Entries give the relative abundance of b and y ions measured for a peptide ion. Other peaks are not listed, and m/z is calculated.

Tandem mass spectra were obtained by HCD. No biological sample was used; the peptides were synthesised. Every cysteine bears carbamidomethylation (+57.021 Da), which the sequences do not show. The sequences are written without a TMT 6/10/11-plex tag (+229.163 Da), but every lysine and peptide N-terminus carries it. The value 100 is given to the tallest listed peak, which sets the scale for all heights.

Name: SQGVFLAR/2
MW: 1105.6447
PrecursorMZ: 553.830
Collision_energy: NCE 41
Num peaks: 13
175.119 97 y1
246.156 11 y2
317.202 17 b1
359.240 7 y3
445.261 13 b2
502.282 55 b3
506.309 10 y4
601.351 100 b4
605.377 3 y5
662.398 15 y6
748.419 85 b5
790.457 12 y7
861.503 20 b6

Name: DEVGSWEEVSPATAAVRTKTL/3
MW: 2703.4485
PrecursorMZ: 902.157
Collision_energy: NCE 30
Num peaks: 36
345.197 90 b1
424.282 6 y5^2
473.816 5 y6^2
474.240 99 b2
509.335 5 y7^2
544.853 9 y8^2
573.308 84 b3
590.407 13 y3
595.377 8 y9^2
630.330 41 b4
679.422 100 y11^2
691.455 20 y4
717.362 73 b5
722.938 73 y12^2
772.472 54 y13^2
836.993 46 y14^2
847.556 6 y5
901.515 34 y15^2
946.625 6 y6
994.554 20 y16^2
1007.508 5 b17^2
1017.662 10 y7
1032.484 37 b7
1038.070 13 y17^2
1058.031 4 b18^2
1066.581 46 y18^2
1088.699 10 y8
1116.115 24 y19^2
1161.526 54 b8
1180.637 23 y20^2
1189.747 20 y9
1347.627 20 b10
1357.836 47 y11
1444.869 29 y12
1543.937 4 y13
1672.979 4 y14

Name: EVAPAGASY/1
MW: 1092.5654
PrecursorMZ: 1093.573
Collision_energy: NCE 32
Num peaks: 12
269.113 3 y2
359.213 38 b1
458.281 66 b2
468.209 1 y5
529.318 100 b3
565.262 23 y6
626.371 7 b4
636.299 7 y7
697.408 15 b5
754.430 16 b6
825.467 14 b7
912.499 7 b8

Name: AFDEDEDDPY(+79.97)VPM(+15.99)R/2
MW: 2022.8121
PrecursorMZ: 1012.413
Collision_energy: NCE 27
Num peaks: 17
175.119 11 y1
301.207 13 b1
419.207 27 y3
448.276 6 b2
518.276 3 y4
563.303 31 b3
692.345 5 b4
807.372 20 b5
858.358 85 y6
936.415 5 b6
973.385 25 y7
1051.442 28 b7
1088.412 2 y8
1166.469 100 b8
1217.454 4 y9
1461.524 4 y11
1605.620 9 b11